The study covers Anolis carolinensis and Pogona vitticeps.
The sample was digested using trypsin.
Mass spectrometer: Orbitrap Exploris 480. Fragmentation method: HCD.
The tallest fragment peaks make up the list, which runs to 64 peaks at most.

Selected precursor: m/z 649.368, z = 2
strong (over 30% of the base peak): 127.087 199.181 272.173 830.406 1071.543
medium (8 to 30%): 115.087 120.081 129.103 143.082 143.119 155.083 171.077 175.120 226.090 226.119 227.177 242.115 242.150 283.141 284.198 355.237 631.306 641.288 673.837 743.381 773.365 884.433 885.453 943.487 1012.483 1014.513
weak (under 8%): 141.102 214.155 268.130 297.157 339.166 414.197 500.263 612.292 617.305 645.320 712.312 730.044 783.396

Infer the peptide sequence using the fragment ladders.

A neutral mass of 1296.721 Da follows from the precursor at m/z 649.368 with charge 2+.

y ions read from the C-terminal end; the starting point is water plus a proton (19.018):
y1 175.120: +156.102 = R
y2 272.173: +97.053 = P
y? 743.381: +471.208 = residues not identified by this step
y? 830.406: +87.025 = S
y? 943.487: +113.081 = L/I
y? 1014.513: +71.026 = A
y? 1071.543: +57.030 = G
What remains between the final y ion and the whole peptide (MH+)? 226.19 = a mass that would fit L/I + L/I

Take a proton (1.007) as the start and read the b series from the N-terminus:
b2 227.177: +226.170 = a mass that would fit L/I + L/I
b3 284.198: +57.021 = G
b4 355.237: +71.039 = A

These steps get as far as {226.170}GALS{471.208}PR, leaving the gaps open. Each L may be isoleucine.

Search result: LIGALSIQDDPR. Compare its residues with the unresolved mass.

LI weighs 226.168, for the gap of 226.170.
IQDD weighs 471.197, for the gap of 471.208.
Its calculated mass is 1296.704 Da, and the precursor gives 1296.721.

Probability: 0.90
Assigned peaks: 175.120: y1, 272.173: y2, 743.381: y6, 830.406: y7, 943.487: y8, 1014.513: y9, 1071.543: y10, 227.177: b2, 284.198: b3, 355.237: b4, 199.181: a2, 214.155: IQ-CO internal, 242.150: IQ internal